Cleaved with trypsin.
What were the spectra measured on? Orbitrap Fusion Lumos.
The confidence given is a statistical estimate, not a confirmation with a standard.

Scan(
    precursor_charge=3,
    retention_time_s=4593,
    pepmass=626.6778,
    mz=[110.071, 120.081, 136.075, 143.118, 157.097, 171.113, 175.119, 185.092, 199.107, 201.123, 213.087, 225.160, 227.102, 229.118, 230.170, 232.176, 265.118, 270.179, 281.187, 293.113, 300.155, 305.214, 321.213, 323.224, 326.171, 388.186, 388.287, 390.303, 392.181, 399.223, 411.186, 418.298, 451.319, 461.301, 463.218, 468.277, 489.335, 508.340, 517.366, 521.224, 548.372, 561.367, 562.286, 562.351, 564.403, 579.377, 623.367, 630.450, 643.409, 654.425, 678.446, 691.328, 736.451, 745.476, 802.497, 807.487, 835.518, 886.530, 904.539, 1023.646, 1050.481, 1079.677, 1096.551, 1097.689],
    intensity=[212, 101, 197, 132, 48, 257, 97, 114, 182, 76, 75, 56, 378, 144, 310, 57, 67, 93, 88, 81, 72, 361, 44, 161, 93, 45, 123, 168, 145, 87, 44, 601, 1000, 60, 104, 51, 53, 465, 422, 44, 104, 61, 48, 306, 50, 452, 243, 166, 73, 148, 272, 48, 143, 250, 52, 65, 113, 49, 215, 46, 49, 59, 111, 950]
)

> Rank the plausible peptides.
{"VAVEYLDPSPEVQK[TMTpro]": "99%"}

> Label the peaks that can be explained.
- 136.08: immonium Y
- 143.12: a2
- 171.11: b2
- 270.18: b3
- 300.16: int(AVE)
- 305.21: cleaved tag
- 326.17: int(LDP)
- 392.18: int(VEY)
- 399.22: b4
- 411.19: int(PSPE)
- 451.32: y1
- 463.22: int(AVEY)
- 521.22: int(EYLD)
- 561.37: y2-H2O
- 562.29: b5
- 562.35: y2-NH3
- 579.38: y2
- 678.45: y3
- 807.49: y4
- 886.53: y5-H2O
- 904.54: y5

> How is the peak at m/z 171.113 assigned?
The peak at m/z 171.113 is the ion b2, which here means the first 2 residues (VA), charge 1+.